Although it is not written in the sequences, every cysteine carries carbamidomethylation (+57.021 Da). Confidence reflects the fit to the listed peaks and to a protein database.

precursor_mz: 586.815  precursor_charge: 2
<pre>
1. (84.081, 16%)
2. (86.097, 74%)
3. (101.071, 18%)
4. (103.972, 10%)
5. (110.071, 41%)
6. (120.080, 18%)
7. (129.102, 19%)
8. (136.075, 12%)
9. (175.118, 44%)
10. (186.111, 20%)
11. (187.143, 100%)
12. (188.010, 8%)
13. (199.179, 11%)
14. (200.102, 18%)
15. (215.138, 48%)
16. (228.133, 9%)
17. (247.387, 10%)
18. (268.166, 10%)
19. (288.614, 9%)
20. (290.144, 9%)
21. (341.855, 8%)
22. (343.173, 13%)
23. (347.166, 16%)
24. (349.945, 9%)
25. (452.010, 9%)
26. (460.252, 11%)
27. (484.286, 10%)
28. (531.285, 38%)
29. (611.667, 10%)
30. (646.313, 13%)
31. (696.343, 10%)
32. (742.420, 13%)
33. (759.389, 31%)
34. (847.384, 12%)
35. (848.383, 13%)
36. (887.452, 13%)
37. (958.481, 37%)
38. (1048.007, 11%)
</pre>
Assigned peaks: {"y1+ +R": 175.12, "y2+ +D": 290.14, "y3+ +G": 347.17, "y4+ +I": 460.25, "y5+ +A": 531.29, "y6+ +D": 646.31, "y7+ +L": 759.39, "y8+ +Q": 887.45, "y9+ +A": 958.48, "b2+ +TL": 215.14, "b3-H2O+": 268.17, "a2+": 187.14, "internal AQ": 200.10, "imm L/I": 86.10, "imm Q": 101.07}
Sequence: TLAQLDAIGDR, probability 0.99
Formula: C49H85N15O18; From protein: PD-(D/E)XK endonuclease-like domain-containing protein (NITMOv2_2265, A0A0K2GCJ3); Species: Nitrospira moscoviensis; Observed mass: 1171.615 Da; Order taken from the database: T1-L2

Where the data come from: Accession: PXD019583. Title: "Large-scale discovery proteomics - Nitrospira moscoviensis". Sample origin: Nitrospira moscoviensis. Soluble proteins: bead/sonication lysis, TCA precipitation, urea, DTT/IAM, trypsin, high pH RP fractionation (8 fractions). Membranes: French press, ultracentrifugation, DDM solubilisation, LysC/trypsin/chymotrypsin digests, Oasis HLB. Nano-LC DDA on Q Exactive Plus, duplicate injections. The peptides come from proteins digested with trypsin.